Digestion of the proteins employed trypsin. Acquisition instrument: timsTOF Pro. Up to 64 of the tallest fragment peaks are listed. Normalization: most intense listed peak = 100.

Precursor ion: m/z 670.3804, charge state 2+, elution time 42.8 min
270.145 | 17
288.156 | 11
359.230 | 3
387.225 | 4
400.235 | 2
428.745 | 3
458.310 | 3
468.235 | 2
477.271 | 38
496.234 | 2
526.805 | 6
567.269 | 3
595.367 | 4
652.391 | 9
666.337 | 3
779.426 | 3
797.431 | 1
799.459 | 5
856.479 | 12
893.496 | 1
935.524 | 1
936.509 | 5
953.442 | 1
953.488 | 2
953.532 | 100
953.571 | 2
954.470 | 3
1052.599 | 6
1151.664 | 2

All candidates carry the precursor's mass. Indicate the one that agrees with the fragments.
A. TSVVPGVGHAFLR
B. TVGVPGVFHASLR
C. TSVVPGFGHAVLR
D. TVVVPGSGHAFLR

C, TSVVPGFGHAVLR.

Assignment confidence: almost certain, 99%
Interpreted peaks: 458.310 -> y4; 595.367 -> y5; 652.391 -> y6; 799.459 -> y7; 400.235 -> y7(2+); 856.479 -> y8; 428.745 -> y8(2+); 953.532 -> y9; 477.271 -> y9(2+); 1052.599 -> y10; 526.805 -> y10(2+); 1151.664 -> y11; 288.156 -> b3; 387.225 -> b4; 953.488 -> b10; 936.509 -> y9-NH3; 270.145 -> b3-H2O; 359.230 -> a4; 496.234 -> internal PGFGH; 567.269 -> internal PGFGHA